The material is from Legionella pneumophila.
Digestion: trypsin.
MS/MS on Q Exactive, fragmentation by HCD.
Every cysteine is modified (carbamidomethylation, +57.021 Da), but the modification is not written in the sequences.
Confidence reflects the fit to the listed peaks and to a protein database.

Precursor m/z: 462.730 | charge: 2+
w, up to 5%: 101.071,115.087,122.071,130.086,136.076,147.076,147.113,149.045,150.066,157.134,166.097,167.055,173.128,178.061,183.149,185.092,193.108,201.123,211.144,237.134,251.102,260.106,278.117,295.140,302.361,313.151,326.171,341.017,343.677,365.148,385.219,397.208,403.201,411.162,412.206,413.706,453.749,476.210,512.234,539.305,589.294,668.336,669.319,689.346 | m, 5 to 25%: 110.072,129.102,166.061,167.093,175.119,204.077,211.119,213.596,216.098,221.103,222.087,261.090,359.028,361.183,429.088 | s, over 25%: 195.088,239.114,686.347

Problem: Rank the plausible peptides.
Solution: THPLDADR, 99%

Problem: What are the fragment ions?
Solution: y6 at 686.347; b2 at 239.114; y1 at 175.119; imm(H) at 110.072; y3 at 361.183; a2 at 211.119; b2-H2O at 221.103; y5 at 589.294; y6^2+ at 343.677; y4 at 476.210; internal-PL-CO at 183.149; y6-NH3 at 669.319; y7^2+ at 412.206; y6-H2O at 668.336; y7-H2O^2+ at 403.201; internal-PLD at 326.171; internal-PLDAD at 512.234; internal-PL at 211.144; internal-PLDA at 397.208

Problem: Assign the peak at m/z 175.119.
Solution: The peak at m/z 175.119 is assigned to y1, which represents the last residue (R), charge 1+.

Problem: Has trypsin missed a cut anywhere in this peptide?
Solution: None present.